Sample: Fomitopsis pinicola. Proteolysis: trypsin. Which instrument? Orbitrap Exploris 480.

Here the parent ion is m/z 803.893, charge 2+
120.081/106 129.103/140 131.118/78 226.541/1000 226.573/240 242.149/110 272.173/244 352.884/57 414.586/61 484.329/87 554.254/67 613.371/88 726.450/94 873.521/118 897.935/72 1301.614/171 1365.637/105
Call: IQDM(+15.99)DDFLEVIPR
ID confidence: 99%
Modifications: oxidation on M4
Chemical formula: C70H111N17O24S
Calculated monoisotopic mass: 1605.7709 Da
Intensity explained: 34%
Backbone bonds with an ion: 6 of 12
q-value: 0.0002
Measured neutral mass: 1605.771 Da
Matched peaks: 120.08 [immonium F], 242.15 [b2+], 272.17 [y2+], 484.33 [y4+], 613.37 [y5+], 726.45 [y6+], 873.52 [y7+], 1365.64 [y11+]